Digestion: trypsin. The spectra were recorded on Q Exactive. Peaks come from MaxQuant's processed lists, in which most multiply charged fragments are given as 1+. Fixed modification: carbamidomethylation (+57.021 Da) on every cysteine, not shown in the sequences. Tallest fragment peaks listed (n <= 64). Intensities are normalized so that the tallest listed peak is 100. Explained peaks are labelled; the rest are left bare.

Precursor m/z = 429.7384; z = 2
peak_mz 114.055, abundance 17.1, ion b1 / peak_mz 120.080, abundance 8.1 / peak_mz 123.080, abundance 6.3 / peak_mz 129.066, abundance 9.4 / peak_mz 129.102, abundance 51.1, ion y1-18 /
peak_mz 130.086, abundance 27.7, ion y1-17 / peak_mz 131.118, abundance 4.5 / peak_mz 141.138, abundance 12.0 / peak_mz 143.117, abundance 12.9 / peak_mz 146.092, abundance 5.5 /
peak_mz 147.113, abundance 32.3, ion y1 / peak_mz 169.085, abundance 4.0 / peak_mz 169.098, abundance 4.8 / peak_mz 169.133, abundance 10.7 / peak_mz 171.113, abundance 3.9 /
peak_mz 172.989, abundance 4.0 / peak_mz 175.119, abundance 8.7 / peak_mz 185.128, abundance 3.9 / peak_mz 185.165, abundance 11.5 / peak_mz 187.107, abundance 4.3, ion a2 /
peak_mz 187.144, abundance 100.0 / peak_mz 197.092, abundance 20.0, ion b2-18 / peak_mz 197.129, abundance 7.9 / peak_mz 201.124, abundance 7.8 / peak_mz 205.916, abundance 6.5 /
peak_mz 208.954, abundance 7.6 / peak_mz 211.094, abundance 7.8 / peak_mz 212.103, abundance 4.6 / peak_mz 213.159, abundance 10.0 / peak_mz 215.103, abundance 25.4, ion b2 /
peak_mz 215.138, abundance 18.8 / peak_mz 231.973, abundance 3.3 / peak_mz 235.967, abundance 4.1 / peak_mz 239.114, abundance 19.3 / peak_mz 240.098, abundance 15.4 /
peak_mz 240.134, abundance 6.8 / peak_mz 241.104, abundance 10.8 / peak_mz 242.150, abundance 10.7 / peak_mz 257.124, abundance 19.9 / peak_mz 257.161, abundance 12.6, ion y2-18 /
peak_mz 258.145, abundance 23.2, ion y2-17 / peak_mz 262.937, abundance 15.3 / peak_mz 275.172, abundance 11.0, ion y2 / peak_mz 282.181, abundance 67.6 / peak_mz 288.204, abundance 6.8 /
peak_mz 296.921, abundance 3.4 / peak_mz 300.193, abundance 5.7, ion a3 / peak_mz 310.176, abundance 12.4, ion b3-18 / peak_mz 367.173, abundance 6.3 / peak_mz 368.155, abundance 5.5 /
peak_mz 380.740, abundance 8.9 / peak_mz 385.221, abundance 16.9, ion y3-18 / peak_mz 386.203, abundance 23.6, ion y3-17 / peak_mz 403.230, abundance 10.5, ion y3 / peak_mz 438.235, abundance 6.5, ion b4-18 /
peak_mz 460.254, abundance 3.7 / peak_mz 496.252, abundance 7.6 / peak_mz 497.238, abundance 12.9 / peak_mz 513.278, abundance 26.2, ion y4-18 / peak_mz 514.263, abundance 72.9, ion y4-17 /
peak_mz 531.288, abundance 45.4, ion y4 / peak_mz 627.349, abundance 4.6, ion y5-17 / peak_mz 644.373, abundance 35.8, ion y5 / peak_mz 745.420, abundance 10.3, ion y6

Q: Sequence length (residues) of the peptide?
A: Peptide length = 7 residues.

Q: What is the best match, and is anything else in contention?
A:
1. [+42.0106]-ATLQQQK - 99%

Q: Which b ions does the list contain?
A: b1 and b2.

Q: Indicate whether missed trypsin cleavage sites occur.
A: No missed sites.